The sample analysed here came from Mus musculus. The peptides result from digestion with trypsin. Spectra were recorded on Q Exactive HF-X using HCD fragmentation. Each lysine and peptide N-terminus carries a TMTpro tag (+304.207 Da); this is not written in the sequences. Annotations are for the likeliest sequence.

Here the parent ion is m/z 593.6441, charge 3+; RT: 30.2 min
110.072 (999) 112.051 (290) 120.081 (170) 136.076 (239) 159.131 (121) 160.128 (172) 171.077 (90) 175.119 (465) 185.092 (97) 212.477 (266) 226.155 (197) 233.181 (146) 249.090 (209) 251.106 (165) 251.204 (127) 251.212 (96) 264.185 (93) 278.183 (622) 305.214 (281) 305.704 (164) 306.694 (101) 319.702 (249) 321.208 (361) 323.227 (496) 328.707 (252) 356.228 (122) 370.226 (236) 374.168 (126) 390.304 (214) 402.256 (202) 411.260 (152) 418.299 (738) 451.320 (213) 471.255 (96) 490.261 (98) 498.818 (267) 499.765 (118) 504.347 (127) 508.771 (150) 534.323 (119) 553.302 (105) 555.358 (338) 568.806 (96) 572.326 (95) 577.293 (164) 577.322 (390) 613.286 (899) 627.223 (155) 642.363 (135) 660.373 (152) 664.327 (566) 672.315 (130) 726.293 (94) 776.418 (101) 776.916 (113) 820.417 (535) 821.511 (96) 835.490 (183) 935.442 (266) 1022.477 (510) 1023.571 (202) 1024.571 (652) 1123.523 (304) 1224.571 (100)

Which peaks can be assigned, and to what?
* 110.072 = imm H
* 175.119 = y(1)
* 278.183 = b(2) 2+
* 305.214 = whole tag
* 319.702 = b(3)-H2O 2+
* 328.707 = b(3) 2+
* 370.226 = b(4)-H2O 2+
* 374.168 = y(3)-NH3
* 390.304 = a(1)
* 418.299 = b(1)
* 471.255 = b(6)-H2O 2+
* 490.261 = y(4)
* 499.765 = b(7)-H2O 2+
* 508.771 = b(7) 2+
* 555.358 = b(2)
* 577.293 = y(5)
* 664.327 = y(6)
* 672.315 = y(13)-H2O 2+
* 820.417 = y(8)
* 935.442 = y(9)
* 1022.477 = y(10)
* 1123.523 = y(11)
* 1224.571 = y(12)

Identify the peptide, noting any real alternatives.
1. IHTTSDGVSSVSER - 99%

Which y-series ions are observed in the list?
y1, y4, y5, y6, y8, y9, y10, y11 and y12.

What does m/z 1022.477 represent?
Peak m/z 1022.477 -> y(10): the last 10 residues (SDGVSSVSER), charge 1+.

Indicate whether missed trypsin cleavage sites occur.
None present.

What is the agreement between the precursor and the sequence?
The theoretical m/z is 593.6450, which gives an error of -1.5 ppm.